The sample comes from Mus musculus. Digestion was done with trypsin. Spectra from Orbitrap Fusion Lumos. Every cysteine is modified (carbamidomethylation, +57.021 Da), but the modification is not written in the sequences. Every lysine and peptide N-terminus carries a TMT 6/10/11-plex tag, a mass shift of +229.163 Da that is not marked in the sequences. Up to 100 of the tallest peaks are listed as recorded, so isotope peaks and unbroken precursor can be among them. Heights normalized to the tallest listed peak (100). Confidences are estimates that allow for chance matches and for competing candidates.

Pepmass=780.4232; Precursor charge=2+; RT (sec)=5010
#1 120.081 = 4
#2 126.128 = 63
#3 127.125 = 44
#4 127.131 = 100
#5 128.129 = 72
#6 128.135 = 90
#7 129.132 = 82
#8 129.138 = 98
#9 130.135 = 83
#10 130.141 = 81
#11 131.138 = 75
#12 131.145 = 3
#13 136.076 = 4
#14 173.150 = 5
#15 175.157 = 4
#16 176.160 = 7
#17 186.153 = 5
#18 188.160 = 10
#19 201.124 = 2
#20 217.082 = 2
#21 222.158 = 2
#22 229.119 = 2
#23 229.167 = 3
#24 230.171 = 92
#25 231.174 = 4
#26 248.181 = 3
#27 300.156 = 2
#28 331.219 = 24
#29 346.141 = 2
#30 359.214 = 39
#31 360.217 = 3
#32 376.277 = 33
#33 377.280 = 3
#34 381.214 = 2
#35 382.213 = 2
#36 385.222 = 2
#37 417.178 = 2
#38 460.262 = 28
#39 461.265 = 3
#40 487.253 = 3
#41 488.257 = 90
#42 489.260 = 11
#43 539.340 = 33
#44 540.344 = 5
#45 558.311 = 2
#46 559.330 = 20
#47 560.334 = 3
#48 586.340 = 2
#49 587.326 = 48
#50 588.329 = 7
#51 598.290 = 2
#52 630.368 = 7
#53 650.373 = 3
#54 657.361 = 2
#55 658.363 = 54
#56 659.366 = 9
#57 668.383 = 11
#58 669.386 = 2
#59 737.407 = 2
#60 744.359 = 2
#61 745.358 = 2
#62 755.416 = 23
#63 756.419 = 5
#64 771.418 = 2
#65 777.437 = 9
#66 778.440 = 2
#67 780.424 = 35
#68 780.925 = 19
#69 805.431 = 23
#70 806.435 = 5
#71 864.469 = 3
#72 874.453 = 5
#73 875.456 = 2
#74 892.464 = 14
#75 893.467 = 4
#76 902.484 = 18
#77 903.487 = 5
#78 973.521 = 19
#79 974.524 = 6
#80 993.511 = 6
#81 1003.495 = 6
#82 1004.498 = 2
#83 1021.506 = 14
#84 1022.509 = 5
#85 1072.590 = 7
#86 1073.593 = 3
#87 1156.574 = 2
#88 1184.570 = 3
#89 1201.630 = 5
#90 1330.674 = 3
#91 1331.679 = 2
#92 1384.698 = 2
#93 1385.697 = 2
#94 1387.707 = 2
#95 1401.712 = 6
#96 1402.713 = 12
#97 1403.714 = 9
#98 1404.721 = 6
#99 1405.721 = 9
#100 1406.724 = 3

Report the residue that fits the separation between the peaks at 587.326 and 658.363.
The residue mass of alanine (A) is 71.037, which matches the gap of 71.037.

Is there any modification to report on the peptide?
No, none to report.

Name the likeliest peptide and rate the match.
EEVAFSEYK (confident, 99%)

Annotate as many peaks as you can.
120.08 immonium F, 126.13 reporter ion, 127.13 reporter ion, 127.13 reporter ion, 128.13 reporter ion, 128.14 reporter ion, 129.13 reporter ion, 129.14 reporter ion, 130.14 reporter ion, 130.14 reporter ion, 131.14 reporter ion, 131.15 reporter ion, 136.08 immonium Y, 201.12 internal EV-CO, 217.08 internal SE, 229.12 internal EV, 230.17 tag ion, 231.17 tag ion M+1, 300.16 internal EVA, 331.22 a1, 359.21 b1, 360.22 b1 M+1, 376.28 y1, 377.28 y1 M+1, 460.26 a2, 461.27 a2 M+1, 488.26 b2, 489.26 b2 M+1, 539.34 y2, 540.34 y2 M+1, 559.33 a3, 560.33 a3 M+1, 587.33 b3, 588.33 b3 M+1, 630.37 a4, 650.37 y3-H2O, 658.36 b4, 659.37 b4 M+1, 668.38 y3, 669.39 y3 M+1, 737.41 y4-H2O, 755.42 y4, 756.42 y4 M+1, 771.42 precursor-H2O^2, 777.44 a5, 778.44 a5 M+1, 780.42 precursor^2, 780.93 precursor^2 M+1, 805.43 b5, 806.44 b5 M+1, 864.47 a6, 874.45 b6-H2O, 875.46 b6-H2O M+1, 892.46 b6, 893.47 b6 M+1, 902.48 y5, 903.49 y5 M+1, 973.52 y6, 974.52 y6 M+1, 993.51 a7, 1003.50 b7-H2O, 1004.50 b7-H2O M+1, 1021.51 b7, 1022.51 b7 M+1, 1072.59 y7, 1073.59 y7 M+1, 1156.57 a8, 1184.57 b8, 1201.63 y8